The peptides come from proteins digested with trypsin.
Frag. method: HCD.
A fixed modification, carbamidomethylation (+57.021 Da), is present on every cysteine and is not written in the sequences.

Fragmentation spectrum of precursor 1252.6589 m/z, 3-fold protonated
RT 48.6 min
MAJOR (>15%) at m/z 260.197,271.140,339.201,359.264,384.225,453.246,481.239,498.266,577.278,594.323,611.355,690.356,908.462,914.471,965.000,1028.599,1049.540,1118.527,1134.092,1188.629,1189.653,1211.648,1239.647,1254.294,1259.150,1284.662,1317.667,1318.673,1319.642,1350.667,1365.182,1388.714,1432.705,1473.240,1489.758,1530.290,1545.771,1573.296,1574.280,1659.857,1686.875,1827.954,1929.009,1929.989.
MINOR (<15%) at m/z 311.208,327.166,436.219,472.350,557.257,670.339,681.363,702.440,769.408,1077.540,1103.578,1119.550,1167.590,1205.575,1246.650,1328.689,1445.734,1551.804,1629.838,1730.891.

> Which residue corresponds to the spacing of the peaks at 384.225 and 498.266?
The gap amounts to 114.041; the matching residue is asparagine (N) at residue mass 114.043.

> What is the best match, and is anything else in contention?
GNVINLSLGFSHPVDHQLPAGITAECPTQTEIVLK (prob. 99%)

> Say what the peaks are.
b3 = 271.140; y17 = 1827.954; b18²⁺ = 965.000; y13 = 1489.758; y9 = 1028.599; y10 = 1188.629; y17²⁺ = 914.471; int. QLP = 339.201; y27²⁺ = 1473.240; b13-H2O = 1318.673; b18 = 1929.009; y12 = 1388.714; y15 = 1659.857; y11 = 1317.667; y2 = 260.197; b22²⁺ = 1134.092; int. PVDHQL = 690.356; b17²⁺ = 908.462; y23²⁺ = 1259.150; b6 = 611.355; y29²⁺ = 1573.296; b4 = 384.225; y31²⁺ = 1686.875; y3 = 359.264; b5 = 498.266; b5-NH3 = 481.239; b12 = 1239.647; b25²⁺ = 1284.662; b24-NH3²⁺ = 1211.648; b6-NH3 = 594.323; y16 = 1730.891; int. PTQTEI = 670.339; y30²⁺ = 1629.838; int. PTQ = 327.166; b7-NH3 = 681.363; p-H2O³⁺ = 1246.650; y6 = 702.440; b21²⁺ = 1077.540; y20²⁺ = 1103.578; int. PTQTE = 557.257; y4 = 472.350

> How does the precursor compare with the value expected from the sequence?
Taking 1252.6524 as the calculated m/z, the error equals +5.2 ppm.

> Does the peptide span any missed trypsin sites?
Zero missed sites.

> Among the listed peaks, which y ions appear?
y2, y3, y4, y6, y9, y10, y11, y12, y13, y15, y16, y17, y20, y23, y27, y29, y30 and y31.